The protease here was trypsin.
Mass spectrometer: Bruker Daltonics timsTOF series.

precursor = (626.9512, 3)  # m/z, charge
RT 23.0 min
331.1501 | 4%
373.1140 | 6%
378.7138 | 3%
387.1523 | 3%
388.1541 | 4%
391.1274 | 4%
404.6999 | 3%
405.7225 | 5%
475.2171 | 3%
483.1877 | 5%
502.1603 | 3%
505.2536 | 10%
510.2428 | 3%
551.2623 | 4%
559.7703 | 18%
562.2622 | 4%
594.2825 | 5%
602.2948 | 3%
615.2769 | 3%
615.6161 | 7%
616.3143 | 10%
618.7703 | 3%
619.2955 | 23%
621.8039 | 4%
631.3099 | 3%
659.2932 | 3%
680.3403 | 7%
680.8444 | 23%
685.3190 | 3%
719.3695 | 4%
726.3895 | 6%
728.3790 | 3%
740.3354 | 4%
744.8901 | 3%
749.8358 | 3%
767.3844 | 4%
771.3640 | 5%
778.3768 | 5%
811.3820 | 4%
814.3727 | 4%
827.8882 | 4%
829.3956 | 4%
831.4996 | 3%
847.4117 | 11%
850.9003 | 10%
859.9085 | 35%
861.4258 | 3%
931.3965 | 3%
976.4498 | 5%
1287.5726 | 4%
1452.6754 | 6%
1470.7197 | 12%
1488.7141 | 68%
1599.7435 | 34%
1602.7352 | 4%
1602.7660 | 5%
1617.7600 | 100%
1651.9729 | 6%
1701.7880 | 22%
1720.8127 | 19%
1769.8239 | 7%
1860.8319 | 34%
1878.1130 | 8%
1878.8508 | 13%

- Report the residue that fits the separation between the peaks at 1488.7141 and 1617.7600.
  Peak-to-peak difference 129.0459; matches glutamate (E), residue mass 129.0426.

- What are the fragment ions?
  373.11 → b3-18
387.15 → int. EEQ
391.13 → b3
502.16 → b4-18
505.25 → y4
551.26 → y9-17^2+
559.77 → y9^2+
616.31 → y10^2+
619.30 → y5
680.34 → y11^2+
829.40 → y7-18
847.41 → y7
850.90 → y14-18^2+
859.91 → y14^2+
1470.72 → y12-18
1488.71 → y12
1599.74 → y13-18
1617.76 → y13
1701.79 → y14-17

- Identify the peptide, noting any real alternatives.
  #1 C[+57.0215]TEEQIRDEVNGC[+57.0215]IR, probability 0.99

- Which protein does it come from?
  Threonine--tRNA ligase (thrS, Q8XE27, Escherichia coli), residues 388 to 402.